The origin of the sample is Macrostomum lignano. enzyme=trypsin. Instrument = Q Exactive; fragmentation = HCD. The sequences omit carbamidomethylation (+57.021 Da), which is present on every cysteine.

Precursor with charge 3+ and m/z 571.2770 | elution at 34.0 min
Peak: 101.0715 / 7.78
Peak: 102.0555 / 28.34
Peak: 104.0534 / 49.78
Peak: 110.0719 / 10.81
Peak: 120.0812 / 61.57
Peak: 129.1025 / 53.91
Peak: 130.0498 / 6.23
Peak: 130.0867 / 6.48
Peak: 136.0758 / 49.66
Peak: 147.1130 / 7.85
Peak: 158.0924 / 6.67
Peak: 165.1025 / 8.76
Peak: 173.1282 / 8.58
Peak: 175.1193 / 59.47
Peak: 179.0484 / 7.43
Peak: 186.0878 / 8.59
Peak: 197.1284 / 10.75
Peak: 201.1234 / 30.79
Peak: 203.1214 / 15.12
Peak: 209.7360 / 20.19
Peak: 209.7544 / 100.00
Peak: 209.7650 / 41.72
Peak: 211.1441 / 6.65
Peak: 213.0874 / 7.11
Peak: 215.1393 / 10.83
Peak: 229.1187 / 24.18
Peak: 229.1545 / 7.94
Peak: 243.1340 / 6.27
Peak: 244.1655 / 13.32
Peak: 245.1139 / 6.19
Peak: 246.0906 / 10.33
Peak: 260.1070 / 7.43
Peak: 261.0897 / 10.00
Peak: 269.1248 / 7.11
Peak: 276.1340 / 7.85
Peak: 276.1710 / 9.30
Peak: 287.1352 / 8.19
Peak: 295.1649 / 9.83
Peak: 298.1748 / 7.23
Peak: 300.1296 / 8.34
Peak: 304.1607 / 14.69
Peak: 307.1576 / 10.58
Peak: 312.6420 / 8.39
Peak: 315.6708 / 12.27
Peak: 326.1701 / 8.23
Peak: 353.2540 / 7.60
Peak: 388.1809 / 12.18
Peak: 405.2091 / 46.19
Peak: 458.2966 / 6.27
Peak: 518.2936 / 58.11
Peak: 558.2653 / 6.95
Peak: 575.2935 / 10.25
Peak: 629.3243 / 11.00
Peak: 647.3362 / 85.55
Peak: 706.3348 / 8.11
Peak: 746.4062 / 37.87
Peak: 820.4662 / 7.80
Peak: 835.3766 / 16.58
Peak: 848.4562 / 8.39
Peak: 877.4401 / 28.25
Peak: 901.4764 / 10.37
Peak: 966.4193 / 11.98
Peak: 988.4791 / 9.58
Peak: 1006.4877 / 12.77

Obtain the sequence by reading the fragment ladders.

Given a precursor m/z of 571.2770 and a charge of 3+, the neutral mass equals 1710.809 Da.

y ladder, read from the C-terminal end, beginning with water plus a proton (19.018):
y1 175.1193: +156.1015 = R
y2 304.1607: +129.0414 = E
y3 405.2091: +101.0484 = T
y4 518.2936: +113.0845 = L/I
y5 647.3362: +129.0426 = E
y6 746.4062: +99.0700 = V
y7 877.4401: +131.0339 = M
y8 1006.4877: +129.0476 = E
Delta (MH+ - last y): 705.33 = an unresolved gap

With a proton (1.007) as the starting point, the b ladder from the N-terminus reads:
b2 276.1710: +275.1637 = possibly F + K (order not shown)
b ion 575.2935: +299.1225 = an unresolved gap
b ion 706.3348: +131.0413 = M
b ion 835.3766: +129.0418 = E
b ion 966.4193: +131.0427 = M

Putting the steps together: <gap 275.1637><gap 299.1225>MEMVELTER. This is not a full sequence. Leu and Ile weigh the same, so both are written L.

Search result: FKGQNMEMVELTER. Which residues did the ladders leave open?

- FK: calculated 275.163, observed 275.1637
- GQN: calculated 299.123, observed 299.1225
The whole peptide comes to 1710.807 Da, against 1710.809 measured.

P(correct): 0.99
Marked peaks:
175.1193 → y1
304.1607 → y2
405.2091 → y3
518.2936 → y4
647.3362 → y5
746.4062 → y6
877.4401 → y7
1006.4877 → y8
276.1710 → b2
575.2935 → b5
706.3348 → b6
835.3766 → b7
966.4193 → b8
158.0924 → y1-NH3
287.1352 → y2-NH3
388.1809 → y3-NH3
629.3243 → y5-H2O
988.4791 → y8-H2O
558.2653 → b5-NH3
186.0878 → GQ internal
197.1284 → LT-H2O internal
201.1234 → VE-CO internal
215.1393 → LT internal
229.1187 → VE internal
243.1340 → EL internal
246.0906 → NM internal
261.0897 → ME internal
300.1296 → GQN internal
101.0715 → immonium Q
102.0555 → immonium E
104.0534 → immonium M
120.0812 → immonium F